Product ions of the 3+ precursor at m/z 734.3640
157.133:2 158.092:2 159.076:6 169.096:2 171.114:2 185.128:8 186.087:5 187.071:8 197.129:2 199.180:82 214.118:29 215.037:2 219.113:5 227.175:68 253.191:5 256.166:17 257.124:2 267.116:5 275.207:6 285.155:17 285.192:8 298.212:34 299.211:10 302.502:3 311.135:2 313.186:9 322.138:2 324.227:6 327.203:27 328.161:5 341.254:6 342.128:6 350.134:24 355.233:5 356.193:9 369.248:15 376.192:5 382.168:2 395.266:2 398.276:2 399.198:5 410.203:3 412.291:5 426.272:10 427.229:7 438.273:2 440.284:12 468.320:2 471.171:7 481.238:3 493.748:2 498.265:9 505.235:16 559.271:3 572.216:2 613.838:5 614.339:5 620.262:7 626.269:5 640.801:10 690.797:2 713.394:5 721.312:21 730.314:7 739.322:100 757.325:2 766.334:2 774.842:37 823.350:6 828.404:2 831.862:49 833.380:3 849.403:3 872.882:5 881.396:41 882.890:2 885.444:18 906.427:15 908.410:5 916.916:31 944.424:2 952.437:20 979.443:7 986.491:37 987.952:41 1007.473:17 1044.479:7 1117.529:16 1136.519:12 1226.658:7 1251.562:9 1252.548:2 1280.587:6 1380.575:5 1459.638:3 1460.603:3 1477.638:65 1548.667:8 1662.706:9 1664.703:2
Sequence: ILAAAVNAPEDETGKTDENSR (99%)
Mods: none
Calculated monoisotopic mass: 2200.0608 Da
Share of listed intensity explained: 76%
Stretches of unproven order: N19-R21
Peak labels: internal LA-CO = 157.133; y1-NH3 = 158.092; internal TG = 159.076; internal AP = 169.096; internal AV = 171.114; internal LA = 185.128; internal NA = 186.087; a2 = 199.180; internal VN = 214.118; b2 = 227.175; internal LAA = 256.166; internal AVN = 285.155; b3 = 298.212; internal AAAV = 313.186; internal LAAA = 327.203; a4 = 341.254; internal PED = 342.128; internal AAVN = 356.193; b4 = 369.248; y3 = 376.192; a5 = 412.291; b5 = 440.284; internal PEDE = 471.171; y4 = 505.235; internal PEDET = 572.216; y5 = 620.262; y11(2+) = 626.269; y12(2+) = 690.797; y6 = 721.312; y13-H2O(2+) = 730.314; y13(2+) = 739.322; y14-NH3(2+) = 766.334; y14(2+) = 774.842; y15-NH3(2+) = 823.350; y15(2+) = 831.862; y7 = 849.403; y16-NH3(2+) = 872.882; y16(2+) = 881.396; y8 = 906.427; y17-NH3(2+) = 908.410; y17(2+) = 916.916; y18(2+) = 952.437; y19-NH3(2+) = 979.443; y19(2+) = 987.952; y9 = 1007.473; y10 = 1136.519; y12 = 1380.575; y13-H2O = 1459.638; y13-NH3 = 1460.603; y13 = 1477.638; y14 = 1548.667; y15 = 1662.706
Probable second peptide in the scan: GEYMTGDQFYKK, charge 2, m/z 733.83; its peaks: b2 = 187.071; y2 = 275.207; b3 = 350.134; y3 = 438.273; y5 = 713.394; y7 = 885.444; y8 = 986.491; y9 = 1117.529; y10 = 1280.587

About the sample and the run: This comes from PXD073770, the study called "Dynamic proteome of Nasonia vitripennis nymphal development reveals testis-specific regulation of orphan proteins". Taxonomy: Nasonia vitripennis. The proteins were cleaved with trypsin. Data were collected on Q Exactive HF.